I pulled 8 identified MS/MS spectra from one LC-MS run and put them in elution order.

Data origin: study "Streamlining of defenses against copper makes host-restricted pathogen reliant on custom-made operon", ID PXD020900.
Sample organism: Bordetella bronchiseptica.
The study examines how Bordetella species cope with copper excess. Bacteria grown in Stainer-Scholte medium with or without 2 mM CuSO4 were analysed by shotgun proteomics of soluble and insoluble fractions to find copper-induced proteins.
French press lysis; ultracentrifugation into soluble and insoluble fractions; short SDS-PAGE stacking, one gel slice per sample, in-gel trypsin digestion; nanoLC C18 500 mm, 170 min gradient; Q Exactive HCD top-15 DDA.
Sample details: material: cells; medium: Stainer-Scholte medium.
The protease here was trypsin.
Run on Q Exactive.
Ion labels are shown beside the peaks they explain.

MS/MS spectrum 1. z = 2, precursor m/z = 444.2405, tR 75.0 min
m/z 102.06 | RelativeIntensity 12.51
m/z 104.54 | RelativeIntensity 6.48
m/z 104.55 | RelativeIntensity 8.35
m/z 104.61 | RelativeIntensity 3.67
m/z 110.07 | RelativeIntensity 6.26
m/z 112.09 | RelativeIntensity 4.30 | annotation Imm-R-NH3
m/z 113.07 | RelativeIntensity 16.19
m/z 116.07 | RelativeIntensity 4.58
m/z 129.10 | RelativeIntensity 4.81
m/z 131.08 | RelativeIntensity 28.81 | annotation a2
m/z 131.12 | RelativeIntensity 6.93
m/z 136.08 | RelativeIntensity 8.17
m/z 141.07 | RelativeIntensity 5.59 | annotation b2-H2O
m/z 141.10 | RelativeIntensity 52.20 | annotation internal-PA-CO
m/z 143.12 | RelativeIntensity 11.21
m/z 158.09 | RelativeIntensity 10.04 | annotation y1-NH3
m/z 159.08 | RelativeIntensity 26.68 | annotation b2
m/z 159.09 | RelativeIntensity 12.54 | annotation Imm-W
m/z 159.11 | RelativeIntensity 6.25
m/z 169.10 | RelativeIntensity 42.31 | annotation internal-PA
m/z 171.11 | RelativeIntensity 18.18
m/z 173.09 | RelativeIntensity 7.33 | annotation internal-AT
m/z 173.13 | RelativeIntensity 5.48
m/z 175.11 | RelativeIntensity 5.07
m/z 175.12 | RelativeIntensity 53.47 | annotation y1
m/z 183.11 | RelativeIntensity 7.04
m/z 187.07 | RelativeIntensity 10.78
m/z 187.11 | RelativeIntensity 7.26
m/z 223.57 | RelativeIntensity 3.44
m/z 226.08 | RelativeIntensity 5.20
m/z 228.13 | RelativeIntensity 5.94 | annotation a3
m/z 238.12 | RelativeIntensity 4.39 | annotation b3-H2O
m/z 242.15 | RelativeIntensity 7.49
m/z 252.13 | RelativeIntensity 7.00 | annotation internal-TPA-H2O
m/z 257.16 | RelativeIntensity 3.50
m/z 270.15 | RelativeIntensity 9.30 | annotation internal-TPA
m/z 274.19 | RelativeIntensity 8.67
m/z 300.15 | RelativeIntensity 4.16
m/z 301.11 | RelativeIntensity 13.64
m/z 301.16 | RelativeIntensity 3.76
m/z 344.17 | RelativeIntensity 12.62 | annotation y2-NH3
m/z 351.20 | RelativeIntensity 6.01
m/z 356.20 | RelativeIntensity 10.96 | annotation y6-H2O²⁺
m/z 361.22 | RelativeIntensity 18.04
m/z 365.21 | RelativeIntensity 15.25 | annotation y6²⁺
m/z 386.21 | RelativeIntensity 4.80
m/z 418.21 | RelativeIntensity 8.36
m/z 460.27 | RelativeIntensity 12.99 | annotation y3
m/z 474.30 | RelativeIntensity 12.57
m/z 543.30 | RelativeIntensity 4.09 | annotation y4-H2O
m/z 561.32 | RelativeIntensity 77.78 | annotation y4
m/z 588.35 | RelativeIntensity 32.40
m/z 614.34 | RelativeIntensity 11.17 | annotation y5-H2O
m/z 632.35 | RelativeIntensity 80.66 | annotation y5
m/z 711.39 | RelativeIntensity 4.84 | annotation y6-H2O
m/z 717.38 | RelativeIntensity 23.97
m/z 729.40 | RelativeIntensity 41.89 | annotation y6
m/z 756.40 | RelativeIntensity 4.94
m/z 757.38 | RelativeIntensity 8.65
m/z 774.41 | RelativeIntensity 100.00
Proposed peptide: GTPATVWR (prob. 99%)
Molecular formula: C40H62N12O11; Cleavages seen: 5 of 7; Protein match: 3-beta hydroxysteroid dehydrogenase/isomerase family protein (L490_4997, A0ABR4RFC8); Protein's organism: Bordetella bronchiseptica; Measured neutral mass: 886.466 Da
Probable second peptide in the scan: IGENISVR (2+), giving b2 171.11, y2 274.19, b3 300.15, y3 361.22, y4 474.30, y5 588.35, y7 774.41

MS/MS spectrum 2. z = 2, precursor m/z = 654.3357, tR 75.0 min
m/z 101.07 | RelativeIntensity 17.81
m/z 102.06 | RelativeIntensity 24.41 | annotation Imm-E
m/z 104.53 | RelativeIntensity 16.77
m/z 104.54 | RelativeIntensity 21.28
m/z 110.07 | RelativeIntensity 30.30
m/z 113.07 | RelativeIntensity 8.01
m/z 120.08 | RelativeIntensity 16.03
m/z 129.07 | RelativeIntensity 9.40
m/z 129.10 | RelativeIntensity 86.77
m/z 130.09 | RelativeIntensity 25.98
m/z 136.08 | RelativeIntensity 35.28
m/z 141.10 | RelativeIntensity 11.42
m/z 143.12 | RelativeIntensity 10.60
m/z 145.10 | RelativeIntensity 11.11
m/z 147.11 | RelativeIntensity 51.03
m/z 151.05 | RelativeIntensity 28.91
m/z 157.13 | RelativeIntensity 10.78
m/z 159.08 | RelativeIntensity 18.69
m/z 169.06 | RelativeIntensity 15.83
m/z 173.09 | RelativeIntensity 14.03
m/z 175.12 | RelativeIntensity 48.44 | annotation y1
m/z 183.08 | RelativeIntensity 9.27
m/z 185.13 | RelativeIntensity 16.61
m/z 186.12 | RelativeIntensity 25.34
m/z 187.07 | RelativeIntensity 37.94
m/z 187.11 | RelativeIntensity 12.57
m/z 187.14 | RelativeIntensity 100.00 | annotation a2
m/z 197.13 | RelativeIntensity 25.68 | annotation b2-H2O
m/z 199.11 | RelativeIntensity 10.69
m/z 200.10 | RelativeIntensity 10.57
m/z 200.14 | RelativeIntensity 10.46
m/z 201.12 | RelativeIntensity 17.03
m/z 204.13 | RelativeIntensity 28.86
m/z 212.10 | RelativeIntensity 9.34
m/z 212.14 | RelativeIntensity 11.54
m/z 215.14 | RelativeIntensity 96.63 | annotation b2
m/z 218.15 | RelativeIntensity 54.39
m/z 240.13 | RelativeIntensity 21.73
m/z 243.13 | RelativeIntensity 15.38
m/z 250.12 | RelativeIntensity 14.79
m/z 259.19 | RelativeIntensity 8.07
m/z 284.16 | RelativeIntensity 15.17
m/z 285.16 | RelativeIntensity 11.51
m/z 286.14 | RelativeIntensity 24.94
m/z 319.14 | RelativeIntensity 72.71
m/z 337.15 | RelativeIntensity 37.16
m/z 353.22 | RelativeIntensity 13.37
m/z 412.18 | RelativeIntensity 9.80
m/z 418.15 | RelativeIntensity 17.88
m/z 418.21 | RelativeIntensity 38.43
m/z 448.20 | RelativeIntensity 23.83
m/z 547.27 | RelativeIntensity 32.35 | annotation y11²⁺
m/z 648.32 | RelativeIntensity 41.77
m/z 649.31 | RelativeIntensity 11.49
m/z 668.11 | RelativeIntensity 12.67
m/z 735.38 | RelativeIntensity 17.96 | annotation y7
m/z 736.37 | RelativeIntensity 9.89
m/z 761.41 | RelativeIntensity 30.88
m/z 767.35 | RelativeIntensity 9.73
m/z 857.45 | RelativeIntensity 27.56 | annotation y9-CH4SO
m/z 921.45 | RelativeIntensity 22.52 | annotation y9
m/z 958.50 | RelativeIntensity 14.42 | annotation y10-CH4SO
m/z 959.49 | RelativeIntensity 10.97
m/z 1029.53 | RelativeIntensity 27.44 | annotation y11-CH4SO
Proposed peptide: TLATGEGGM(ox)VVTR (prob. 90%)
Molecular formula: C53H94N16O20S; Cleavages seen: 4 of 12; Protein match: Spore coat polysaccharide biosynthesis protein SpsC (L490_5008, A0ABR4RFR3); Protein's organism: Bordetella bronchiseptica; Measured neutral mass: 1306.657 Da

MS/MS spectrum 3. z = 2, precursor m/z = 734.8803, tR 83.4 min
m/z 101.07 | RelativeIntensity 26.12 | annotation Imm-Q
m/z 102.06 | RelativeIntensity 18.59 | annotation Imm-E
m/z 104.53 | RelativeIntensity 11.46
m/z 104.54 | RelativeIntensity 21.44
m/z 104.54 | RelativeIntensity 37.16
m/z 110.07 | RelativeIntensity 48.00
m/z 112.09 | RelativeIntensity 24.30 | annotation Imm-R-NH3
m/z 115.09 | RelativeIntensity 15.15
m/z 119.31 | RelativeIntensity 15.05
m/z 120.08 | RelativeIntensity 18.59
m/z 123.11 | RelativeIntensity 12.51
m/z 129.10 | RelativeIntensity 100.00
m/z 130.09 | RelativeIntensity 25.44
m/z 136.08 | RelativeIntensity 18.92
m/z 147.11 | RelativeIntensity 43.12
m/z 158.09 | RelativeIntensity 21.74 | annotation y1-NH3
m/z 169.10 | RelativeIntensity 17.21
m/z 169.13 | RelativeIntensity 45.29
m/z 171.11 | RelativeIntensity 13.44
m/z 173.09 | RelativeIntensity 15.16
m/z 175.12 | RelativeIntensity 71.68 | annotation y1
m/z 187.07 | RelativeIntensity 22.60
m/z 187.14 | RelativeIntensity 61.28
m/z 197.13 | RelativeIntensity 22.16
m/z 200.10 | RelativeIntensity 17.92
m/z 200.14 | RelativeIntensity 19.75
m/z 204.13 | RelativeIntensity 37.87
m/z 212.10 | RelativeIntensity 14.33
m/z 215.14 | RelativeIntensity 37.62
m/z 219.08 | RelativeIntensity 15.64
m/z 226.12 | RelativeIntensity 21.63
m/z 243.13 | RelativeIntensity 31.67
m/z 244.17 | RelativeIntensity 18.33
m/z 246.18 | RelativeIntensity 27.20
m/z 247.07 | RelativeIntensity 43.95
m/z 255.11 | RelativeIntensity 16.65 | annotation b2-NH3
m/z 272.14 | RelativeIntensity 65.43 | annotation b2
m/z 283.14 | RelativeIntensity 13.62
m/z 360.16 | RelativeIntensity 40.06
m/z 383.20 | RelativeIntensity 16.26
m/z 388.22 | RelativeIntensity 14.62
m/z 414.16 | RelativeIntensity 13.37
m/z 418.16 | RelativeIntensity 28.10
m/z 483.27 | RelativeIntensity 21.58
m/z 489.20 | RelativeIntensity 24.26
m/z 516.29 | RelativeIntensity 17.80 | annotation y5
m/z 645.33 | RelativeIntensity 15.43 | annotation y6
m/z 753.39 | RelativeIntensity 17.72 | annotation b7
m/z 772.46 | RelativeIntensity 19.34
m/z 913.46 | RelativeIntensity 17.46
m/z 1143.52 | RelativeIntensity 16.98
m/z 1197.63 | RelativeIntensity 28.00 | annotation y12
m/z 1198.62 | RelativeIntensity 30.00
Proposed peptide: RDPAELAAEQAAAR (prob. 90%)
Molecular formula: C60H101N21O22; Cleavages seen: 5 of 13; Protein match: Translation initiation factor IF-2 (infB, Q7WHG2); Protein's organism: Bordetella bronchiseptica; Measured neutral mass: 1467.746 Da

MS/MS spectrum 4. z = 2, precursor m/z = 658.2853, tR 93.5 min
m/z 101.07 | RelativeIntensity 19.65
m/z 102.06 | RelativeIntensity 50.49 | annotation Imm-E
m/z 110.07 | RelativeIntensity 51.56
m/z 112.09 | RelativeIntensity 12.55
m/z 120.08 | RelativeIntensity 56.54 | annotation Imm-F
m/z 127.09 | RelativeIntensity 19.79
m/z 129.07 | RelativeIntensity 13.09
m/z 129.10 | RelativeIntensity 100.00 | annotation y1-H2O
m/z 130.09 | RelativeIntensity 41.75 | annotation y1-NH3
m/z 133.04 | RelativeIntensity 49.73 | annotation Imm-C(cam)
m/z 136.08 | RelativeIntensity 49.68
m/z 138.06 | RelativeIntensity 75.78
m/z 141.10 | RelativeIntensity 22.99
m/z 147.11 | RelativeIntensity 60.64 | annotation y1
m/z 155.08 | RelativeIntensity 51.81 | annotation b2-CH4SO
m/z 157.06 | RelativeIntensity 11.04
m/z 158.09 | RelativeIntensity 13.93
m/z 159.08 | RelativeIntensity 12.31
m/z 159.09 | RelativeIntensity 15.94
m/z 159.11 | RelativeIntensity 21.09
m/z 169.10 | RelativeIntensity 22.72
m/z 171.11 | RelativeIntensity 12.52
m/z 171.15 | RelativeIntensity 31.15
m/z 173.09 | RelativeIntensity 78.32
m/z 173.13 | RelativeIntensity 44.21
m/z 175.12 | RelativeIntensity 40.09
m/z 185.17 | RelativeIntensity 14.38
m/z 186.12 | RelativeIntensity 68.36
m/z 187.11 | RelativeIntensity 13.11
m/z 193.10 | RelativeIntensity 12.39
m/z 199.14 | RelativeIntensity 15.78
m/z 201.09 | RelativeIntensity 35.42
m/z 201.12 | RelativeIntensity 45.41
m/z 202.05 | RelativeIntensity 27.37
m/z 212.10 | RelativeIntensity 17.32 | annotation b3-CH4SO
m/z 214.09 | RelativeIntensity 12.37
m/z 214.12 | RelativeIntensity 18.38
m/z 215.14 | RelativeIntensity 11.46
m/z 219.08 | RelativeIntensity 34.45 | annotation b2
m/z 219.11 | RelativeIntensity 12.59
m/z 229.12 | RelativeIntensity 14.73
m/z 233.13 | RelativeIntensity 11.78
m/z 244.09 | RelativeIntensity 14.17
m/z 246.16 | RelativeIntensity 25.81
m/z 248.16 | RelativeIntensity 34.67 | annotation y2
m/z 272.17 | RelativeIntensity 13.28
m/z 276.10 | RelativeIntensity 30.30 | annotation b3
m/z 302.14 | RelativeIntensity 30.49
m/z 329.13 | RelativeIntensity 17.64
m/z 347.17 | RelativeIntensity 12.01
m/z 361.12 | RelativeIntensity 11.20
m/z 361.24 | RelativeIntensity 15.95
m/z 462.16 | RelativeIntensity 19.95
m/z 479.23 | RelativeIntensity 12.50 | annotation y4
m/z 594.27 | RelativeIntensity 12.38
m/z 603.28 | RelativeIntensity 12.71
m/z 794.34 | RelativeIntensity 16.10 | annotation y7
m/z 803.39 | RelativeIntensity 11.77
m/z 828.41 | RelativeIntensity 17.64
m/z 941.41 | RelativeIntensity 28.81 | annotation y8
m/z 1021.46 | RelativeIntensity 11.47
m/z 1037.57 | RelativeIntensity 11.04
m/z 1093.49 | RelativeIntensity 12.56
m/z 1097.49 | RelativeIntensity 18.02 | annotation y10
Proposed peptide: AM(ox)GVFAEDC(cam)ATK (prob. 99%)
Molecular formula: C54H86N14O20S2; Cleavages seen: 7 of 11; Protein match: Acetyl-CoA C-acyltransferase (L490_4778, A0ABR4RIR6); Protein's organism: Bordetella bronchiseptica; Measured neutral mass: 1314.556 Da

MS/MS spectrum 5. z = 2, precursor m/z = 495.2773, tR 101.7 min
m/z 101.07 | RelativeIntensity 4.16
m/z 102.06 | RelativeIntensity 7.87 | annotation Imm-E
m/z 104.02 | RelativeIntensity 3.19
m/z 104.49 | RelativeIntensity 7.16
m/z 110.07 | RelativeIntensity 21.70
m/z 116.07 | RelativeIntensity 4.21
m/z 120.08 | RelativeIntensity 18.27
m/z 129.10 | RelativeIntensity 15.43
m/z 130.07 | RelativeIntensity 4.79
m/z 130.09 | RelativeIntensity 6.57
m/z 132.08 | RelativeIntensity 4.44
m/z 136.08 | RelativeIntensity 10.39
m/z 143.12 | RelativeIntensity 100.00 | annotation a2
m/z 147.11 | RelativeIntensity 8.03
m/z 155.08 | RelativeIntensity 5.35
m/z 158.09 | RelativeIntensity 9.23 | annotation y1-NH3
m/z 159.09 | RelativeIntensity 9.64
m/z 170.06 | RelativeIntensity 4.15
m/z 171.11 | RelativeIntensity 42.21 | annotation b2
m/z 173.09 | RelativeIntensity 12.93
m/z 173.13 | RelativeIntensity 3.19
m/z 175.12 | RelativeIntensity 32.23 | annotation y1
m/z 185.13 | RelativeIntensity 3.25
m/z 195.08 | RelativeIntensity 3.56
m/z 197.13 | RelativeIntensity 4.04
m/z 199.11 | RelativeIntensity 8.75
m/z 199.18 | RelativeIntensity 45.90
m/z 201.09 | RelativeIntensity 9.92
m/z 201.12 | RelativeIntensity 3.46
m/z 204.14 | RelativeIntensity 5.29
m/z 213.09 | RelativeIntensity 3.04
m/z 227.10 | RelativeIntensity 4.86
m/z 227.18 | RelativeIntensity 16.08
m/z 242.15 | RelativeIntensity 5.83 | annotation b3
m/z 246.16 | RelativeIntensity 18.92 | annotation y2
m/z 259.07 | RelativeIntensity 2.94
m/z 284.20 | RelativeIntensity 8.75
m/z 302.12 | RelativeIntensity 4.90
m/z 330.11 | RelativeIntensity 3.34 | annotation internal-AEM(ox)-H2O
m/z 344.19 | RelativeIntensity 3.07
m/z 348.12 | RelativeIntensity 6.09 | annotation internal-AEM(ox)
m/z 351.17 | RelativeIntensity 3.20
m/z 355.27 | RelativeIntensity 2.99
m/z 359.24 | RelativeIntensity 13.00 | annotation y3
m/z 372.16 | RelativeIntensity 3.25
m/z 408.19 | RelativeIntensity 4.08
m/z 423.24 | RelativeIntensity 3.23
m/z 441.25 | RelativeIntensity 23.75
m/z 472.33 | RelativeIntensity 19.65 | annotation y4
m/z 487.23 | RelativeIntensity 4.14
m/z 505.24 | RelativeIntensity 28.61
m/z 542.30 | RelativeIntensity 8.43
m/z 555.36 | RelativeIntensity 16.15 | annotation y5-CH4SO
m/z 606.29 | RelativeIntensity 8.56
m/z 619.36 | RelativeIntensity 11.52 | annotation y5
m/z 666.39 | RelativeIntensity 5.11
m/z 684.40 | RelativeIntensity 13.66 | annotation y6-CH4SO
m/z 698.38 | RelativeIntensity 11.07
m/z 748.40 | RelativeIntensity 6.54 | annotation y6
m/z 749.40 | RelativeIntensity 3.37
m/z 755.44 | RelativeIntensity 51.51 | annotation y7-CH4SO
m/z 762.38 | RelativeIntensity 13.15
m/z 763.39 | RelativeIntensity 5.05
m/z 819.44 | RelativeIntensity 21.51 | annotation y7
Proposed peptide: AVAEM(ox)LLAR (prob. 99%)
Molecular formula: C42H76N12O13S; Cleavages seen: 7 of 8; Protein match: Glycosyl hydrolase (BB4172, A0A0H3LWI1); Protein's organism: Bordetella bronchiseptica; Measured neutral mass: 988.540 Da

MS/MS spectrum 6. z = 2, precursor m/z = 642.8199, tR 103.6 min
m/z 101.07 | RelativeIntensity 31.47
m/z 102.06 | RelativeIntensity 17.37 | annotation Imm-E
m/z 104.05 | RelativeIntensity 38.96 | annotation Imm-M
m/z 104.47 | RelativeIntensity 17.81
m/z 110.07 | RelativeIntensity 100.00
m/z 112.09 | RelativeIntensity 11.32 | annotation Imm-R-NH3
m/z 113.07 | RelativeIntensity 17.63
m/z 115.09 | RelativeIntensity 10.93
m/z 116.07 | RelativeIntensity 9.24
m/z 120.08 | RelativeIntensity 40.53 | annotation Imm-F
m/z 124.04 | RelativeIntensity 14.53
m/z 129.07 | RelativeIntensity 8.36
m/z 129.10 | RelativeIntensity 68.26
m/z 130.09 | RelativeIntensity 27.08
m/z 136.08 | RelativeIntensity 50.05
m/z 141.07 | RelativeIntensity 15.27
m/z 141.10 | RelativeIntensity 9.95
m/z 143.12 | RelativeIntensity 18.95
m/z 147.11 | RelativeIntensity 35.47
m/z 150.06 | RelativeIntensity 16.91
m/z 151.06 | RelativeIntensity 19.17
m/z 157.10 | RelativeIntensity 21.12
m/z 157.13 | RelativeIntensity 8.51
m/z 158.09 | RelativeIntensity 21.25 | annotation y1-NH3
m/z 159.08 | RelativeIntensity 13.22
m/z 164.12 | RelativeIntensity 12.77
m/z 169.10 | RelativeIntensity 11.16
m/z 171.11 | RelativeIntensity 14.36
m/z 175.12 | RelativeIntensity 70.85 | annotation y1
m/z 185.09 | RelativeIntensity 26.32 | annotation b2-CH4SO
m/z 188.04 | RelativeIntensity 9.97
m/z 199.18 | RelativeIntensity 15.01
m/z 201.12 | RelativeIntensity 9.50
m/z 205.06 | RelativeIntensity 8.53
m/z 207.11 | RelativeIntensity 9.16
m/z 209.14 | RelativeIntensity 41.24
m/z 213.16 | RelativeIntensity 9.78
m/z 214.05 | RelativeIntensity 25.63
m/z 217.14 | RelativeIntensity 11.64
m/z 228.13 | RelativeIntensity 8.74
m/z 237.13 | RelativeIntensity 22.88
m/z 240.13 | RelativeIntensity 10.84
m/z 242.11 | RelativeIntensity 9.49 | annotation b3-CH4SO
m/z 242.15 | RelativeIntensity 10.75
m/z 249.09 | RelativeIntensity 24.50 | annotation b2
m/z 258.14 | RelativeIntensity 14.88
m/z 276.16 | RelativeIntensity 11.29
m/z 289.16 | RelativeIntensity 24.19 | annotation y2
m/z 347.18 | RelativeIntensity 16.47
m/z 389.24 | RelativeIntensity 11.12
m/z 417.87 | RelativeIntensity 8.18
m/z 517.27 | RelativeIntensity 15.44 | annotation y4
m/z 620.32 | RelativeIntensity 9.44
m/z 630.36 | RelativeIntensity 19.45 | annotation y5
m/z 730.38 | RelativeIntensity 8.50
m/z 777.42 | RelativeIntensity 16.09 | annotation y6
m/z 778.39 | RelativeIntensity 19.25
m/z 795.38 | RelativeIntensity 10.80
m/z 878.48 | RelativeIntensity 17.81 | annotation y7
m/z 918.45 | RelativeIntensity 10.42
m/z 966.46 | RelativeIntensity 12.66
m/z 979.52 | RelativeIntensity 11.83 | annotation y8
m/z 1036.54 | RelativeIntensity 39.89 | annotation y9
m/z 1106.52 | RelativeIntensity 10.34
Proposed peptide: TM(ox)GTTFLVENR (prob. 90%)
Molecular formula: C54H89N15O19S; Cleavages seen: 8 of 10; Protein match: Tripartite tricarboxylate transporter family receptor (L490_0864, A0ABR4RHD8); Protein's organism: Bordetella bronchiseptica; Measured neutral mass: 1283.625 Da

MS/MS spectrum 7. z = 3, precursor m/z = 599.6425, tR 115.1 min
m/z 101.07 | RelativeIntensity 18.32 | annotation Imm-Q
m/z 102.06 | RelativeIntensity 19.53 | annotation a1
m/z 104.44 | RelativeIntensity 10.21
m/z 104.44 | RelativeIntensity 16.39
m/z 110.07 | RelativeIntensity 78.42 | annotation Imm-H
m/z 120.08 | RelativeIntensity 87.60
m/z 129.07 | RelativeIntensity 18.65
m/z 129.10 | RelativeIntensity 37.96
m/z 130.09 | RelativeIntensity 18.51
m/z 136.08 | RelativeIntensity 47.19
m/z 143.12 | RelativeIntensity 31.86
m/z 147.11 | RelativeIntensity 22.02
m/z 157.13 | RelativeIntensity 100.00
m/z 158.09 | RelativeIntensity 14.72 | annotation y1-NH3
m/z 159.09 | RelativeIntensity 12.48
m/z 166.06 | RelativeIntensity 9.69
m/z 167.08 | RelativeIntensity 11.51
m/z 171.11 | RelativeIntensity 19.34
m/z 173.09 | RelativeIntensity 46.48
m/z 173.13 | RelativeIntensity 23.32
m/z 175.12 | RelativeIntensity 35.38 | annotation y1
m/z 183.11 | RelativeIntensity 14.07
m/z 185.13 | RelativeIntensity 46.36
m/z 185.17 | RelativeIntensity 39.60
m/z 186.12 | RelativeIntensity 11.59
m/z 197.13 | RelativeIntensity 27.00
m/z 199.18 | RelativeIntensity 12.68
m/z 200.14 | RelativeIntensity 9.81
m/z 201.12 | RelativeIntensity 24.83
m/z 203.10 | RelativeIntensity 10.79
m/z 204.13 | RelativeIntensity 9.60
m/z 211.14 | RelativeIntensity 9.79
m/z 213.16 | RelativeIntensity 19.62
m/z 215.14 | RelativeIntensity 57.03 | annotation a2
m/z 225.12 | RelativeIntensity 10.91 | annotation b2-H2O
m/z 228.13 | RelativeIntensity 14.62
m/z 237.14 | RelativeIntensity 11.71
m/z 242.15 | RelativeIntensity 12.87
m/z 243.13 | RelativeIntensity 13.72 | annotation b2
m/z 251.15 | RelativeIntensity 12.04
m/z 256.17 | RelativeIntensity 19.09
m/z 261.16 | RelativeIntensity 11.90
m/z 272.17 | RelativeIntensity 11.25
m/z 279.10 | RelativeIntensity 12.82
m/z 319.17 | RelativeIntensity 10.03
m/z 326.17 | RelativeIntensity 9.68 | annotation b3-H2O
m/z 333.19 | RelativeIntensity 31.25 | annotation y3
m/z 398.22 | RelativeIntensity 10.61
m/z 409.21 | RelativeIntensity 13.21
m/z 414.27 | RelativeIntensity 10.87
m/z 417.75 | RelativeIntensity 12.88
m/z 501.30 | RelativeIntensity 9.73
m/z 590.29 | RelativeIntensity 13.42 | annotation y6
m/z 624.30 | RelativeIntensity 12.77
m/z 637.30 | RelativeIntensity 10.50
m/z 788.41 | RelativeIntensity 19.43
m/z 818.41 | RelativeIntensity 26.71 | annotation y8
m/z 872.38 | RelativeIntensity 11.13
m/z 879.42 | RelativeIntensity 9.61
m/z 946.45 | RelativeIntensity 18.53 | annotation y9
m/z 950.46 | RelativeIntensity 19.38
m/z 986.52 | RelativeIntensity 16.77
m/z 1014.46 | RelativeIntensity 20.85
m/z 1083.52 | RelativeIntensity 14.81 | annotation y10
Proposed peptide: ELTTVAVHQVEAADGTR (prob. 90%)
Molecular formula: C75H125N23O28; Cleavages seen: 7 of 16; Protein match: Cytochrome c1 family protein (L490_4695, A0ABR4RKC3); Protein's organism: Bordetella bronchiseptica; Measured neutral mass: 1795.906 Da

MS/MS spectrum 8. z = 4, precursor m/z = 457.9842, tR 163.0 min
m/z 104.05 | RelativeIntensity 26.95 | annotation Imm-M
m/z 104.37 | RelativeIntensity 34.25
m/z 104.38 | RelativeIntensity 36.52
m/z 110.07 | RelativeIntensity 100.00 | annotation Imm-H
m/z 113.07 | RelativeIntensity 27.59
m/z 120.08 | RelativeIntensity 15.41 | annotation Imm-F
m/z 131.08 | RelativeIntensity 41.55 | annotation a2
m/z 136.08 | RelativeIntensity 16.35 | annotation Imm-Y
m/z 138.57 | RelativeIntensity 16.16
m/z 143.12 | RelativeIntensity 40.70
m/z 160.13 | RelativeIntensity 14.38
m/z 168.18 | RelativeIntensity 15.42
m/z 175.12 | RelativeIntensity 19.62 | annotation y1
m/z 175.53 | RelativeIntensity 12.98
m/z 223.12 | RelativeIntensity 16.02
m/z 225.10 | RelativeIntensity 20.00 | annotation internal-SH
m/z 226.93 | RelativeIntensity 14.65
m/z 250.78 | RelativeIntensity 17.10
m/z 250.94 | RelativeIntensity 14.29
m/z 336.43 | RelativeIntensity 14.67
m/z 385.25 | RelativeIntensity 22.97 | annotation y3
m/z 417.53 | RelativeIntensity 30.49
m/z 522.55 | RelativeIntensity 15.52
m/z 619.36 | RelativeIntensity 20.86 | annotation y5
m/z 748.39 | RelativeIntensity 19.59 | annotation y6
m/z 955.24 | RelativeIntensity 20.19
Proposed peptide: GTGLMSHIFHEYAPLR (prob. 90%)
Molecular formula: C83H125N23O22S; Cleavages seen: 4 of 15; Protein match: Large ribosomal subunit assembly factor BipA (typA, A0ABR4RCL0); Protein's organism: Bordetella bronchiseptica; Measured neutral mass: 1827.908 Da